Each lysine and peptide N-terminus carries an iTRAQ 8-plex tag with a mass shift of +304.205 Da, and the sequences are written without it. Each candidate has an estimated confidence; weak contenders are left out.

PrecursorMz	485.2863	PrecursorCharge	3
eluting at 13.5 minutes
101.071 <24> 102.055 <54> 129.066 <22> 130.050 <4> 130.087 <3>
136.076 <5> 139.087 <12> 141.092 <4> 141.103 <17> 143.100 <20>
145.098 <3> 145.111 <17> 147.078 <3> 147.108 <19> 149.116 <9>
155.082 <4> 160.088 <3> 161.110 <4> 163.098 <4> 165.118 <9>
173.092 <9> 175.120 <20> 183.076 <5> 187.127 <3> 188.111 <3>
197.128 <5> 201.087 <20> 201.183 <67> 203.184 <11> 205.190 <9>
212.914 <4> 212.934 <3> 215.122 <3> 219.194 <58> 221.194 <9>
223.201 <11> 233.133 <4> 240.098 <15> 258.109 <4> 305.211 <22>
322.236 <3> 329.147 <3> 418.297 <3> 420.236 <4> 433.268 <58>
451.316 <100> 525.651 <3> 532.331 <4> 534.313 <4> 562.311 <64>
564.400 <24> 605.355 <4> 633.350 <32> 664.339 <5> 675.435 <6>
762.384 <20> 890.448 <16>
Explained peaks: 451.316 -> y1 +K, 564.400 -> y2 +L, 433.268 -> b1 +Q, 562.311 -> b2 +E, 633.350 -> b3 +A, 762.384 -> b4 +E, 890.448 -> b5 +Q, 675.435 -> y3-NH3, 534.313 -> a2, 605.355 -> a3, 101.071 -> immonium Q, 102.055 -> immonium E, 305.211 -> cleaved tag
Candidates, best first:
#1 QEAEQLK (99%)
Mods: only the fixed ones
Molecular formula: C49[13C]14H108N16[15N]2O20
Calculated monoisotopic mass: 1452.8398 Da
Backbone bonds with an ion: 6 of 6
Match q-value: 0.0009
Residues whose order the peaks leave open: none

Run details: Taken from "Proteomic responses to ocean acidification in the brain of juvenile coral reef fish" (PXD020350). Species sampled: Acanthochromis polyacanthus. Sample details: material: whole brain; time: juvenile, 5 weeks old; extract: protein, tryptic peptides, SCX fractionated; mixed channels: control and elevated CO2 (short-term, long-term, inter-generational) for sensitive and tolerant parental phenotypes. The proteins had been digested by trypsin. The experiment used Q Exactive HF as its mass spectrometer.